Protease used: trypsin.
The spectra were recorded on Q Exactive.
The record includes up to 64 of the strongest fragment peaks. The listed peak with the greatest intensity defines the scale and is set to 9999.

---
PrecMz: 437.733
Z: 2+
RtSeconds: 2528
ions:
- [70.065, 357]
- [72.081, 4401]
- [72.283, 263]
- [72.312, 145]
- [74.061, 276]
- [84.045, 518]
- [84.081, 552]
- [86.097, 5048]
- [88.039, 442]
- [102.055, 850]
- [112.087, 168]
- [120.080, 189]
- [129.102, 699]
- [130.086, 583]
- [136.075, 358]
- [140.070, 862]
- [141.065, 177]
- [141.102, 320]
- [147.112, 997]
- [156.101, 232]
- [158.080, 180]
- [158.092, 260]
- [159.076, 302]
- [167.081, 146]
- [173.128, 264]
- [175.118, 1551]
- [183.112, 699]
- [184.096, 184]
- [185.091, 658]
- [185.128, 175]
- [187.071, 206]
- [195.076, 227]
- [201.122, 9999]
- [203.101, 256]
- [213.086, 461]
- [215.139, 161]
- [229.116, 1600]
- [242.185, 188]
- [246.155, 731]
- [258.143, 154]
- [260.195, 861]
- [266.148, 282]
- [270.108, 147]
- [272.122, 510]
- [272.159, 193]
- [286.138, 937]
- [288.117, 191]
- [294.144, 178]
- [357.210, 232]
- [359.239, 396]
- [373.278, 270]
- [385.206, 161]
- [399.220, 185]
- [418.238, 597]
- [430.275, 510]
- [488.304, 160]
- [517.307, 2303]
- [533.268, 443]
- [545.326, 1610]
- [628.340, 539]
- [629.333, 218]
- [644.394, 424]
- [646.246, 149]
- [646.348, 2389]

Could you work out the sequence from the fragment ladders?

The precursor is at m/z 437.733, its charge is 2+, and its neutral mass is 873.451 Da.

y ladder as read from the C-terminus, with water plus a proton (19.018) as the base:
y1 175.118: +156.100 = R
y2 246.155: +71.037 = A
y3 359.239: +113.084 = L/I
y4 430.275: +71.036 = A
y5 517.307: +87.032 = S
y6 646.348: +129.041 = E
Between the last y ion and the whole peptide (MH+): 228.11 = possibly D + L/I, or E + V, or M + P (order not shown)

Partial sequence: {228.11}ESALAR. Any L could be I.

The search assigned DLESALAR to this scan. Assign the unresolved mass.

228.11 = DL (calculated 228.111)
Calculated mass 873.456 Da; observed 873.451 Da.

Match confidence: 0.99
Labelled peaks:
175.118	y1
246.155	y2
359.239	y3
430.275	y4
517.307	y5
646.348	y6
229.116	b2
158.092	y1-17
628.340	y6-18
88.039	a1
201.122	a2
141.065	internal SA-18
159.076	internal SA
185.128	internal AL
270.108	internal ESA-18
272.159	internal SAL
288.117	internal ESA
84.045	Imm-E-18
86.097	Imm-L/I
102.055	Imm-E
112.087	Imm-R-17